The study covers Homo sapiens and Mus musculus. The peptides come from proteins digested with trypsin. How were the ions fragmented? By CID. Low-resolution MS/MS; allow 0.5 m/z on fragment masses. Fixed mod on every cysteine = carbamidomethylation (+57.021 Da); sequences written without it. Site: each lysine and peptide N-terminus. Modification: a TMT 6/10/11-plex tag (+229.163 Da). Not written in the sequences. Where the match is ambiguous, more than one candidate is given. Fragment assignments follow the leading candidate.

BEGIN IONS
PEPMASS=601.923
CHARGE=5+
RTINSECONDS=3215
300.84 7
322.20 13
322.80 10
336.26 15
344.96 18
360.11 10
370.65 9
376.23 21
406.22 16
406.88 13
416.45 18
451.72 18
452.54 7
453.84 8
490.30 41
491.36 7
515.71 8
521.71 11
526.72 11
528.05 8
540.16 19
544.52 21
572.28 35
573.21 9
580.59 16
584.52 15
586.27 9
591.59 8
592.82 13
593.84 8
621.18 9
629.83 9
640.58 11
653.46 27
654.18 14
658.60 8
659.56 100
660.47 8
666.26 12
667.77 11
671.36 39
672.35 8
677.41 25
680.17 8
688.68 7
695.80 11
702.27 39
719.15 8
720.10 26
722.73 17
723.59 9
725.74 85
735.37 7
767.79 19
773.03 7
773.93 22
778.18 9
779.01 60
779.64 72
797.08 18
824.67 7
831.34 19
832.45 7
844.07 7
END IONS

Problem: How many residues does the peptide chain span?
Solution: Its length is 20 residues.

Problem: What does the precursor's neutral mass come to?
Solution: First m/z − 1.00728, then × 5: 3004.579 Da.

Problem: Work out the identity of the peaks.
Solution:
m/z 376.23: y1 +K
m/z 490.30: y2 +N
m/z 659.56: y13^3+
m/z 702.27: y14^3+ +Q
m/z 725.74: y15^3+ +A
m/z 572.28: b3 +VQD
m/z 671.36: b4 +V
m/z 831.34: b5 +C
m/z 666.26: b10^2+
m/z 722.73: b11^2+ +I
m/z 779.64: b12^2+ +L
m/z 491.36: y2 iso1
m/z 573.21: b3 iso1
m/z 672.35: b4 iso1
m/z 832.45: b5 iso1

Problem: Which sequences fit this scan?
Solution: VQDVCAQGEDILNKEETQNK
How sure: 99%
Alternative assignments: none in contention

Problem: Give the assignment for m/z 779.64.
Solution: The ion at m/z 779.64 is b12^2+, corresponding to the first 12 residues (VQDVCAQGEDIL), charge 2+.

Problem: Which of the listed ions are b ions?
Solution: b3, b4, b5, b10, b11 and b12.

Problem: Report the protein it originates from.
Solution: Spectrin alpha chain, erythrocytic 1 (Spta1, P08032, Mus musculus), residues 1873 to 1892.

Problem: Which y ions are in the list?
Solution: y1, y2, y13, y14 and y15.